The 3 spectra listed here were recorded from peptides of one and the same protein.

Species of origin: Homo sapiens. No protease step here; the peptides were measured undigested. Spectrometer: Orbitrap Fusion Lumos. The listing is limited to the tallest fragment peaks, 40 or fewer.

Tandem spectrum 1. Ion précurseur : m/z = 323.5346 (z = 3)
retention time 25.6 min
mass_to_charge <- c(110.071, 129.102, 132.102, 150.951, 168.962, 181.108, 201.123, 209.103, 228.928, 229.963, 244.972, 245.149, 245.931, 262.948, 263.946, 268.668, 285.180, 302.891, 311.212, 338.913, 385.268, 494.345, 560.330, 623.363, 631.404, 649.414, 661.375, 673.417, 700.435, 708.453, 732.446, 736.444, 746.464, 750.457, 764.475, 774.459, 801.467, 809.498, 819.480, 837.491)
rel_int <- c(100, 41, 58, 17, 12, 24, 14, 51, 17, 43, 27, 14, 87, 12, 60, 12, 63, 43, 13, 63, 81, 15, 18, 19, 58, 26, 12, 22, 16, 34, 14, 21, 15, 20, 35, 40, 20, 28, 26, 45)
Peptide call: HAKAKLTSL
Probability correct: 0.99
Peak annotations:
110.071 H immonium
132.102 y1
181.108 a2
201.123 y2-H2O
209.103 b2
268.668 b5^2+
631.404 b6-H2O
649.414 b6
732.446 b7-H2O
750.457 b7
809.498 a8
819.480 b8-H2O
837.491 b8

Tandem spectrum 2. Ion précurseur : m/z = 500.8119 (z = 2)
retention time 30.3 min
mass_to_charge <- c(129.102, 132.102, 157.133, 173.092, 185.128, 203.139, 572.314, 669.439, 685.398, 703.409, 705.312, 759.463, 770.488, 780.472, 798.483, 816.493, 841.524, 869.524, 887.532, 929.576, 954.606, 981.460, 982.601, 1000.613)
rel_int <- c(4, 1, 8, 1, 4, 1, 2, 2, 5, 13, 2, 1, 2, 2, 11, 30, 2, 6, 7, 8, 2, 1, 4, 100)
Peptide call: ALISRKEAL
Probability correct: 0.99
Peak annotations:
132.102 y1
157.133 a2
185.128 b2
203.139 y2
669.439 b6
685.398 y6-H2O
703.409 y6
770.488 a7
780.472 b7-H2O
798.483 b7
816.493 y7
841.524 a8
869.524 b8
929.576 y8
1000.613 precursor

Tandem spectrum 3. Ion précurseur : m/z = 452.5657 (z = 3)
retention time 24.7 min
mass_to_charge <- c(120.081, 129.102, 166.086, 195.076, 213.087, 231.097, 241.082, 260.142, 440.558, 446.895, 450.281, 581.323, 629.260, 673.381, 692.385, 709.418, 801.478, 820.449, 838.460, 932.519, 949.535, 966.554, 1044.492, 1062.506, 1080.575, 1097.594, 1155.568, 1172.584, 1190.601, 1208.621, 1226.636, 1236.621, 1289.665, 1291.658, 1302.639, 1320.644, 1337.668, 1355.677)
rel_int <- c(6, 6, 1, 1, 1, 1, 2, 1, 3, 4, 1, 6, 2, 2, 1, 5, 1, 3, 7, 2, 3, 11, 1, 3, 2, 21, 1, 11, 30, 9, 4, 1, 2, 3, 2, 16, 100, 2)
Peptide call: EEMKEKMRKF
Probability correct: 0.99
Peak annotations:
120.081 F immonium
166.086 y1
231.097 a2
241.082 b2-H2O
260.142 internal-MK
450.281 y3
581.323 y4
629.260 b5-H2O
692.385 y5-NH3
709.418 y5
820.449 y6-H2O
838.460 y6
949.535 y7-NH3
966.554 y7
1044.492 b8-H2O
1062.506 b8
1080.575 y8-NH3
1097.594 y8
1172.584 b9-H2O
1190.601 b9
1208.621 y9-H2O
1226.636 y9
1355.677 precursor

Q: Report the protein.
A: Golgin subfamily B member 1 (GOLGB1, Q14789).